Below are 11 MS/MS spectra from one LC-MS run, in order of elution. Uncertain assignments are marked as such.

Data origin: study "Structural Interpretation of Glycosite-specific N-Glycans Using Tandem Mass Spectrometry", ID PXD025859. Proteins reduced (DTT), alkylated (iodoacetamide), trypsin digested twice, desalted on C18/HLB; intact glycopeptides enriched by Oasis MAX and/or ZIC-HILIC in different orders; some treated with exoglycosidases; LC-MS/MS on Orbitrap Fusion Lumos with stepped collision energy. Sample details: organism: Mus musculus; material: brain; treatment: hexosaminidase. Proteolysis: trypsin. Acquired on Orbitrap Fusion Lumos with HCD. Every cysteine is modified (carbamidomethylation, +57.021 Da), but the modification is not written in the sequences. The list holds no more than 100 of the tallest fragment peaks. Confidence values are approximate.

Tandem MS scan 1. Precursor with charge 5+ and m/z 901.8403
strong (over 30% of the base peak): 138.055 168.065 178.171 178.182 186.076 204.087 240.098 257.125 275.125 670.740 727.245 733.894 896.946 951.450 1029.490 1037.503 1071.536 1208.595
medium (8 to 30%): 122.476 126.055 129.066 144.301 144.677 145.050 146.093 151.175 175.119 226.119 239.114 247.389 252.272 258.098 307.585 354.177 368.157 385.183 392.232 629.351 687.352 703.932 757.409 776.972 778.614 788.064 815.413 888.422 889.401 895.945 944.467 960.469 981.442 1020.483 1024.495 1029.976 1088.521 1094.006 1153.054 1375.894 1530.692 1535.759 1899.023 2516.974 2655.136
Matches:
- HHLLQQQQQQQHQQQ(deam)QQQQPQQQQQQHQQQQQQQR (confidence 45%)
- HHLLQQQQQQQ(deam)HQQQQQQQPQQQQQQHQQQQQQQR (confidence 5%)
- HHLLQQQQQQ(deam)QHQQQQQQQPQQQQQQHQQQQQQQR (confidence 5%)
- HHLLQQQQQ(deam)QQHQQQQQQQPQQQQQQHQQQQQQQR (confidence 5%)
Annotation under the best match: y1 = 175.119; y5 = 687.352; y6 = 815.413; y8 = 1071.536; y9 = 1208.595; y16++ = 1037.503; b2 = 275.125; b5 = 629.351; b6 = 757.409; b14++ = 895.945; b15++ = 960.469; b16++ = 1024.495; b17++ = 1088.521; b15-H2O++ = 951.450; int(QQP) = 354.177; int(QQQ) = 385.183

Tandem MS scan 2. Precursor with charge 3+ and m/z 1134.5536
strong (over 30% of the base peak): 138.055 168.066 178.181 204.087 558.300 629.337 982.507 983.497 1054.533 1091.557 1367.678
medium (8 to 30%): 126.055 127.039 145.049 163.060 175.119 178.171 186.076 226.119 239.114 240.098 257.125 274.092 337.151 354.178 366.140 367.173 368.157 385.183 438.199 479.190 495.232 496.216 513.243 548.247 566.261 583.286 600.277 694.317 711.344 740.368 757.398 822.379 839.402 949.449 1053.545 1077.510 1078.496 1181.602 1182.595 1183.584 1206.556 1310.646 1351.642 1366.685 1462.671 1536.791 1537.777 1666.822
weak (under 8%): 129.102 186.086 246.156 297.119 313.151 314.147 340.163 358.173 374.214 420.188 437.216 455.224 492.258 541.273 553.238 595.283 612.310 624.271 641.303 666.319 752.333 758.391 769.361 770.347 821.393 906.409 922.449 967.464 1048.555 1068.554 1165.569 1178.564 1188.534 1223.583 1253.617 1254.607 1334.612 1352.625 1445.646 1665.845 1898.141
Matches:
- QPQTQQQQQQQQQQQGLGQQAPQ(deam)QAPSQAR via the M+1 peak (confidence 75%)
- QPQTQQQQQQQQQQQ(deam)GLGQQAPQ(deam)QAPSQAR (confidence 5%)
Annotation under the best match: y1 = 175.119; y2 = 246.156; y3 = 374.214; y5 = 558.300; y6 = 629.337; y7 = 757.398; y9 = 983.497; y9++ = 492.258; y10 = 1054.533; y11 = 1182.595; y12 = 1310.646; y13 = 1367.678; y15 = 1537.777; y16 = 1665.845; b2 = 226.119; b3 = 354.178; b4 = 455.224; b5 = 583.286; b6 = 711.344; b7 = 839.402; b8 = 967.464; b10 = 1223.583; b11 = 1351.642; y5-NH3 = 541.273; y6-NH3 = 612.310; y7-NH3 = 740.368; y11-NH3 = 1165.569; b3-NH3 = 337.151; b4-H2O = 437.216; b4-NH3 = 438.199; b5-NH3 = 566.261; b6-NH3 = 694.317; b7-H2O = 821.393; b7-NH3 = 822.379; b8-H2O = 949.449; b9-H2O = 1077.510; b9-NH3 = 1078.496; b10-NH3 = 1206.556; b11-NH3 = 1334.612; b12-NH3 = 1462.671; int(QG) = 186.086; int(QQ) = 257.125; int(PSQ) = 313.151; int(QQG) = 314.147; int(QTQ-H2O) = 340.163; int(QTQ) = 358.173; int(QQQ) = 385.183; int(QQQQ) = 513.243

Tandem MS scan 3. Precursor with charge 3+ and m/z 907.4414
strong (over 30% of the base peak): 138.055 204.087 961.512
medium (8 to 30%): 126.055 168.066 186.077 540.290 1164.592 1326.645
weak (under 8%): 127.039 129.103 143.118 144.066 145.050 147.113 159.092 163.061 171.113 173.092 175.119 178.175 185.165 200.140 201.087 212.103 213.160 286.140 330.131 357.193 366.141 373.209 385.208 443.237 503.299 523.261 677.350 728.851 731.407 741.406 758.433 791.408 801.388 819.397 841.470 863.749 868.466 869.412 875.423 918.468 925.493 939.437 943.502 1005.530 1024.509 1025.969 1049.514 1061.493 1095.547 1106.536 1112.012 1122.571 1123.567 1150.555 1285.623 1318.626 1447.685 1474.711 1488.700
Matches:
- VLDGLTAGSSSASQQQQQQ(deam)QHPPGNR (confidence 20%)
- VLDGLTAGSSSASQQQQQ(deam)QQHPPGNR (confidence 20%)
- VLDGLTAGSSSASQQQQ(deam)QQQHPPGNR (confidence 15%)
- VLDGLTAGSSSASQQQQQQQ(deam)HPPGNR (confidence 15%)
Annotation under the best match: y1 = 175.119; y4 = 443.237; y5 = 540.290; y6 = 677.350; y11 = 1318.626; y19++ = 1025.969; y20++ = 1061.493; y21++ = 1112.012; b2 = 213.160; b4 = 385.208; y5-NH3 = 523.261; a2 = 185.165

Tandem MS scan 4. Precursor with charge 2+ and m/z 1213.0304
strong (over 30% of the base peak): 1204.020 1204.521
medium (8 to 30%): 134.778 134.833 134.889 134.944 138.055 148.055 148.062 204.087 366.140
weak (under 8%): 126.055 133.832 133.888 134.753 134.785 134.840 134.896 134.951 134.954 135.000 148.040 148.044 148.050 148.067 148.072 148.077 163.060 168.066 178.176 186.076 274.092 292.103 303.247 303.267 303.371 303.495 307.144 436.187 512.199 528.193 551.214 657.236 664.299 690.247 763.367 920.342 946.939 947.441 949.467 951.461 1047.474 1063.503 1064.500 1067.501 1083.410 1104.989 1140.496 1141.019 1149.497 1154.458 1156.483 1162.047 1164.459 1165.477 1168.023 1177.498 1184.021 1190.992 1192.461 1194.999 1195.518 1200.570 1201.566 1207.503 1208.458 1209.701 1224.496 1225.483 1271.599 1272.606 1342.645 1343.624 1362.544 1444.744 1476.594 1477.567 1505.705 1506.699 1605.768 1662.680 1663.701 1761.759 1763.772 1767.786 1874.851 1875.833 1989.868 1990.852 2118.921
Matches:
- ESN(deam)SNQCVYAAHNSVVIDECK (confidence 90%)
- ESNSN(deam)QCVYAAHNSVVIDECK (confidence 5%)
Precursor error: +5.8 ppm
Cleavages seen: 14 of 20
Order not fixed by the main ion series: E1-S2, S4-N5, Q6-V8, S14-V15, C20-K21
Annotation under the best match: y2 = 307.144; y3 = 436.187; y4 = 551.214; y5 = 664.299; y6 = 763.367; y8 = 949.467; y9 = 1063.503; y10 = 1200.570; y11 = 1271.599; y12 = 1342.645; y13 = 1505.705; y16++ = 946.939; y18++ = 1047.474; y19++ = 1104.989; b8 = 920.342; b9 = 1083.410; b10 = 1154.458; b11 = 1225.483; b12 = 1362.544; b13 = 1476.594; b15 = 1662.680; b16 = 1761.759; b17 = 1874.851; b18 = 1989.868; b19 = 2118.921; y16-NH3 = 1875.833; b11-NH3 = 1208.458; p-H2O++ = 1204.020; p-NH3++ = 1204.521; y16++ 13C = 947.441; y10 13C = 1201.566; y11 13C = 1272.606

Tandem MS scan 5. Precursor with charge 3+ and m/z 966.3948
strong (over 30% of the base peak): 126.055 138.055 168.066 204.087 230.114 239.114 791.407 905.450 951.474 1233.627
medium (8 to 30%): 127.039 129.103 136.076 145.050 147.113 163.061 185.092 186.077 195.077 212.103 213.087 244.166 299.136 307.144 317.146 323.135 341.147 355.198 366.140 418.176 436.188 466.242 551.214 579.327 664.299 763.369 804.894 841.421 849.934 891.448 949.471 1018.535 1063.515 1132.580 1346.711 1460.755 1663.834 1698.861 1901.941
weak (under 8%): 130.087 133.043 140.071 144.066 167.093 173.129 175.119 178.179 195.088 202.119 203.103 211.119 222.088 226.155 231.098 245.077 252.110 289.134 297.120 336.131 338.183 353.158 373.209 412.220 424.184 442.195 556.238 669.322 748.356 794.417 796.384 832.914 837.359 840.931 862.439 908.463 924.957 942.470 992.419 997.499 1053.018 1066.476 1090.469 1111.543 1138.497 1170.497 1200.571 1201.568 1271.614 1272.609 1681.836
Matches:
- ETQTPLATHQS(ph)EEDEEDEEM(ox)VEPK (confidence 45%)
- ETQT(ph)PLATHQSEEDEEDEEM(ox)VEPK (confidence 25%)
- ETQTPLAT(ph)HQSEEDEEDEEM(ox)VEPK (confidence 20%)
Protein: Cytoplasmic dynein 1 intermediate chain 1 (Dync1i1, O88485)
Annotation under the best match: y1 = 147.113; y2 = 244.166; y3 = 373.209; y6 = 748.356; y8 = 992.419; b2 = 231.098; y1-H2O = 129.103; y1-NH3 = 130.087; y2-H2O = 226.155; y3-H2O = 355.198; y20-H3PO4++ = 1170.497; b2-H2O = 213.087; b3-H2O = 341.147; b4-H2O = 442.195; a2 = 203.103

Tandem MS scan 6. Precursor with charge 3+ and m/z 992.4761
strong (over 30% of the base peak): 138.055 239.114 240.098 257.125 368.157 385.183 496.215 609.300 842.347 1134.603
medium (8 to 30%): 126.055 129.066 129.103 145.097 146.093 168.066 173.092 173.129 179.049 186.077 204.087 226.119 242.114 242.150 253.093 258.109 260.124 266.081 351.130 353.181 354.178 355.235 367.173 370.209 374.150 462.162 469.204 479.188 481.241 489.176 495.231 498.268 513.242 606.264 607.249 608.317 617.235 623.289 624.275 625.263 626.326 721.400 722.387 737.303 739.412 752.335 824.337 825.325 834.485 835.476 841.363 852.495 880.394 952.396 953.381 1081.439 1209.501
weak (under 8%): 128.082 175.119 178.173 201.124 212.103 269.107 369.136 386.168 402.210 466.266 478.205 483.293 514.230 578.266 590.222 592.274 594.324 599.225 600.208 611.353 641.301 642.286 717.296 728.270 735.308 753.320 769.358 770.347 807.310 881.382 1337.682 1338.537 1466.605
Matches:
- QQQQLLIQQQQQQQQ(deam)QQPQQN(deam)HMS (confidence 30%)
- QQQQLLIQQQQQQQ(deam)QQQPQQN(deam)HMS (confidence 20%)
- QQQQLLIQQQQQQQQQ(deam)QPQQN(deam)HMS (confidence 15%)
Annotation under the best match: y3 = 374.150; y4 = 489.176; y5 = 617.235; y7 = 842.347; b2 = 257.125; b3 = 385.183; b4 = 513.242; b5 = 626.326; b6 = 739.412; b7 = 852.495; y5-H2O = 599.225; y5-NH3 = 600.208; y6-NH3 = 728.270; y7-H2O = 824.337; y7-NH3 = 825.325; y8-H2O = 952.396; y8-NH3 = 953.381; y9-NH3 = 1081.439; y10-H2O = 1209.501; y11-NH3 = 1338.537; y12-NH3 = 1466.605; b2-H2O = 239.114; b2-NH3 = 240.098; b3-H2O = 367.173; b3-NH3 = 368.157; b4-H2O = 495.231; b4-NH3 = 496.215; b5-H2O = 608.317; b5-NH3 = 609.300; b6-H2O = 721.400; b6-NH3 = 722.387; b7-H2O = 834.485; b7-NH3 = 835.476; int(QP) = 226.119; int(QL) = 242.150; int(N(deam)H) = 253.093; int(QQ(deam)) = 258.109; int(HM) = 269.107; int(QQP) = 354.178; int(QLL) = 355.235; int(QQL) = 370.209; int(QQQ(deam)) = 386.168; int(PQQN(deam)) = 469.204; int(QQLL) = 483.293; int(QQQL) = 498.268; int(QQQQ(deam)) = 514.230; int(PQQN(deam)H) = 606.264; int(PQQN(deam)HM) = 737.303

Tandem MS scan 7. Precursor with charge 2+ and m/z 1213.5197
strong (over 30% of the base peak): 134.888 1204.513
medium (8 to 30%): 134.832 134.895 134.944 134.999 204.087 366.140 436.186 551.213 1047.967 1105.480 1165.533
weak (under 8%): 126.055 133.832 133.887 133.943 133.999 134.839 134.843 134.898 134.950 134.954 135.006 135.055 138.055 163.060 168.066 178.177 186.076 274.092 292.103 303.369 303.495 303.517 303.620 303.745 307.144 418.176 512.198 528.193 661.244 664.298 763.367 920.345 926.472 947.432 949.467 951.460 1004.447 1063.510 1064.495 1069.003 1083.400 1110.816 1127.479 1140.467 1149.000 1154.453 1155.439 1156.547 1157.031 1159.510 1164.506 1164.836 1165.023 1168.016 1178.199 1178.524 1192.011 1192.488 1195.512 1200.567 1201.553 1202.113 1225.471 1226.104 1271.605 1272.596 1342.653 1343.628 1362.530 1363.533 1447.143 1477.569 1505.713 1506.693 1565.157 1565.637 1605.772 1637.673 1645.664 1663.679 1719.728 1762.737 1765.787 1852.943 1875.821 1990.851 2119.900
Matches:
- ESN(deam)SNQCVYAAHN(deam)SVVIDECK (confidence 98%)
Precursor error: +3.6 ppm
Cleavages seen: 19 of 20
Order not fixed by the main ion series: S14-V15
Annotation: y2 = 307.144; y3 = 436.186; y4 = 551.213; y5 = 664.298; y6 = 763.367; y8 = 949.467; y9 = 1064.495; y10 = 1201.553; y11 = 1272.596; y12 = 1343.628; y13 = 1506.693; y14 = 1605.772; y15 = 1765.787; y16++ = 947.432; y17++ = 1004.447; y18++ = 1047.967; y19++ = 1105.480; y20++ = 1149.000; b6 = 661.244; b8 = 920.345; b9 = 1083.400; b10 = 1154.453; b11 = 1225.471; b12 = 1362.530; b13 = 1477.569; b15 = 1663.679; b16 = 1762.737; b17 = 1875.821; b18 = 1990.851; b19 = 2119.900; b20++ = 1140.467; y3-H2O = 418.176; b15-H2O = 1645.664; p-H2O++ = 1204.513; b12 13C = 1363.533

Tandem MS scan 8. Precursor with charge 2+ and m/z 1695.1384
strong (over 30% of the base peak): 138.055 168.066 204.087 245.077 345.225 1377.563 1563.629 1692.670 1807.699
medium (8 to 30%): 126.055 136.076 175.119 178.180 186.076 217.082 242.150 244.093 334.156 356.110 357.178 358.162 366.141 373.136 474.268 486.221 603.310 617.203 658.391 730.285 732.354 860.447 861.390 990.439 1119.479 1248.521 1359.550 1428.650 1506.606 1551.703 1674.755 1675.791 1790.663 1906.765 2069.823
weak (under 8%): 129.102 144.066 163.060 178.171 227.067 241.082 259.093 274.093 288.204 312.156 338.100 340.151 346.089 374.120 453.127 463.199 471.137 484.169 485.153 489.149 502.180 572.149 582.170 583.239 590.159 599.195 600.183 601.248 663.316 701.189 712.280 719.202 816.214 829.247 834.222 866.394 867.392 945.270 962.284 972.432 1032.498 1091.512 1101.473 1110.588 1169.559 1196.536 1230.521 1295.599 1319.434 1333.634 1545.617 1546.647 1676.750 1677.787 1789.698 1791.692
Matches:
- DEIQDEEDDDDYVDEGEEEEEEEEEGLR via the M+1 peak (confidence 99%)
Cleavages seen: 22 of 27
Protein: Acidic leucine-rich nuclear phosphoprotein 32 family member E (Anp32e, P97822)
Order not fixed by the main ion series: D1-E2, E7-D11
Annotation: y1 = 175.119; y2 = 288.204; y3 = 345.225; y4 = 474.268; y5 = 603.310; y6 = 732.354; y7 = 861.390; y8 = 990.439; y9 = 1119.479; y10 = 1248.521; y11 = 1377.563; y12 = 1506.606; y13 = 1563.629; y14 = 1692.670; y15 = 1807.699; y16 = 1906.765; y17 = 2069.823; b2 = 245.077; b3 = 358.162; b4 = 486.221; b5 = 601.248; b6 = 730.285; b11 = 1319.434; y8-H2O = 972.432; y9-H2O = 1101.473; y10-H2O = 1230.521; y11-H2O = 1359.550; y13-H2O = 1545.617; y15-H2O = 1789.698; y15-NH3 = 1790.663; b2-H2O = 227.067; b3-H2O = 340.151; b5-H2O = 583.239; b6-H2O = 712.280; a2 = 217.082; int(EE-H2O) = 241.082; int(IQ) = 242.150; int(QD) = 244.093; int(EE) = 259.093; int(DDD) = 346.089; int(DEE-H2O) = 356.110; int(IQD) = 357.178; int(QDE) = 373.136; int(DEE) = 374.120; int(DEED) = 489.149; int(QDEE) = 502.180; immonium Y = 136.076

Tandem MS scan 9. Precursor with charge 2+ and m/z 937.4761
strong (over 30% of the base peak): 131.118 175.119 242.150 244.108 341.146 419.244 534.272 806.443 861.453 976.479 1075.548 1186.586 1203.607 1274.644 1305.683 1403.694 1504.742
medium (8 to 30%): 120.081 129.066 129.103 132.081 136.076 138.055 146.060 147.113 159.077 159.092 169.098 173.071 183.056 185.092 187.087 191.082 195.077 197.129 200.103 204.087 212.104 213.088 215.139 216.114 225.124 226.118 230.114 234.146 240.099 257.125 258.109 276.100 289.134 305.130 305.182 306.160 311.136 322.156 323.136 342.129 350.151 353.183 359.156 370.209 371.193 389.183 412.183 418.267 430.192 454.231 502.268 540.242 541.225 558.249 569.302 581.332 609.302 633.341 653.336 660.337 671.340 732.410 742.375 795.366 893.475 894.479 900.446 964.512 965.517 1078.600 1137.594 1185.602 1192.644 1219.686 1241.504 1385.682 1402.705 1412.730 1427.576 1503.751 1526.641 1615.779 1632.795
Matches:
- LQQ(deam)TQAQVDEVVDIMR (confidence 80%)
- LQQTQ(deam)AQVDEVVDIMR (confidence 15%)
Annotation under the best match: y1 = 175.119; y2 = 306.160; y3 = 419.244; y4 = 534.272; y5 = 633.341; y6 = 732.410; y7 = 861.453; y8 = 976.479; y9 = 1075.548; y10 = 1203.607; y11 = 1274.644; y12 = 1402.705; y13 = 1503.751; y14 = 1632.795; b2 = 242.150; b3 = 371.193; b6 = 671.340; y2-NH3 = 289.134; y10-H2O = 1185.602; y10-NH3 = 1186.586; y12-NH3 = 1385.682; y14-NH3 = 1615.779; b2-NH3 = 225.124; b3-H2O = 353.183; b4-H2O = 454.231; int(QA) = 200.103; int(TQ-H2O) = 212.104; int(TQ) = 230.114; int(QQ(deam)) = 258.109; int(QQ(deam)T-H2O) = 341.146; int(QQ(deam)T) = 359.156; int(Q(deam)TQA) = 430.192

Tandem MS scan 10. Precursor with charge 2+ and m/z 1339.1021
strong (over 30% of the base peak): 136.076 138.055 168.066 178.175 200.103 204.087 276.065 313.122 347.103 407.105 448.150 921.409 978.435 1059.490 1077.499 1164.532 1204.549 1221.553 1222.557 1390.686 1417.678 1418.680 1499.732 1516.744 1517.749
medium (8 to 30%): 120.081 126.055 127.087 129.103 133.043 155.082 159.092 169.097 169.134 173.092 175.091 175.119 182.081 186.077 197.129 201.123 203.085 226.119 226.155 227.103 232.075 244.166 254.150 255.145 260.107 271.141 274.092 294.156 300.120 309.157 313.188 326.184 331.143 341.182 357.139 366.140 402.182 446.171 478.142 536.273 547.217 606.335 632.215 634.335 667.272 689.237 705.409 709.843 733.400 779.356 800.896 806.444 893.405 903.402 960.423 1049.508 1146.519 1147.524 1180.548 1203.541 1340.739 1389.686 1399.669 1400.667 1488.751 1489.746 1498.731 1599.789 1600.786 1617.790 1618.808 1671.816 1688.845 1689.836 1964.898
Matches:
- ESTFGYVHGVSGPVVTACDMAGAAMY (confidence 99%)
Precursor error: +8.9 ppm
Cleavages seen: 12 of 25
Peptide ends: one end was not made by the enzyme
Order not fixed by the main ion series: E1-H8, P13-V14, C18-A23
Annotation: y1 = 182.081; y2 = 313.122; b8 = 921.409; b9 = 978.435; b10 = 1077.499; b11 = 1164.532; b12 = 1221.553; b14 = 1417.678; b15 = 1516.744; b16 = 1617.790; b17 = 1688.845; b23++ = 1147.524; b3-H2O = 300.120; b6-H2O = 667.272; b8-H2O = 903.402; b9-H2O = 960.423; b10-H2O = 1059.490; b11-H2O = 1146.519; b12-H2O = 1203.541; b14-H2O = 1399.669; b15-H2O = 1498.731; b16-H2O = 1599.789; a10 = 1049.508; a14 = 1389.686; a15 = 1488.751; int(AGA) = 200.103; int(GPV) = 254.150; int(MAG) = 260.107; int(AGAA) = 271.141; int(VHG) = 294.156; int(MAGA) = 331.143; int(VSGP) = 341.182; int(ACD) = 347.103; int(CDM) = 407.105; int(TACD) = 448.150; int(ACDM) = 478.142; immonium F = 120.081; immonium C(cam) = 133.043; immonium Y = 136.076; b12-H2O 13C = 1204.549; b12 13C = 1222.557; a14 13C = 1390.686; b14-H2O 13C = 1400.667; b14 13C = 1418.680; a15 13C = 1489.746; b15 13C = 1517.749; b16-H2O 13C = 1600.786; b17 13C = 1689.836

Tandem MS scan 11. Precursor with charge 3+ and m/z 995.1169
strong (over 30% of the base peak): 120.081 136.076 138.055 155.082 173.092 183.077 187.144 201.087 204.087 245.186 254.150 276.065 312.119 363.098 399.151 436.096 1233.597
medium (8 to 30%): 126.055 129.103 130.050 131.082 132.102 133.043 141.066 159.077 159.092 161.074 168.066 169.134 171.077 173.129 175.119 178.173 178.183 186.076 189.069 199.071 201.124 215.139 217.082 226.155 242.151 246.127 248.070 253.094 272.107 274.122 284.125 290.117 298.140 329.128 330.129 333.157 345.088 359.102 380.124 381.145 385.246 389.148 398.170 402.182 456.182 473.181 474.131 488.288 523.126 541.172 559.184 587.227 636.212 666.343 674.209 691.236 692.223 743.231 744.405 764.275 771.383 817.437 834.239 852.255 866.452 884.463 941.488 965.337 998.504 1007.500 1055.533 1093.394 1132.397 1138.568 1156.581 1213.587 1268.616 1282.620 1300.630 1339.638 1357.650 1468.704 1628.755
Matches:
- EAESCDCLQGFQLTHSLGGGTGSGMGTLL (confidence 90%)
Precursor error: +4.4 ppm
Cleavages seen: 8 of 28
Peptide ends: one end was not made by the enzyme
Order not fixed by the main ion series: E1-A2, S4-D6, G10-T27
Annotation: y1 = 132.102; y2 = 245.186; b2 = 201.087; b3 = 330.129; b6 = 692.223; b7 = 852.255; b8 = 965.337; b9 = 1093.394; y4-H2O = 385.246; b2-H2O = 183.077; b3-H2O = 312.119; b4-H2O = 399.151; b5-H2O = 559.184; b6-H2O = 674.209; b7-H2O = 834.239; b10-H2O = 1132.397; a2 = 173.092; int(MGT-H2O) = 272.107; int(MGT) = 290.117; int(QGF) = 333.157; int(SCD-H2O) = 345.088; int(SCD) = 363.098; int(DCL) = 389.148; int(CLQ) = 402.182; int(CDC) = 436.096; int(SCDC) = 523.126; immonium F = 120.081; immonium C(cam) = 133.043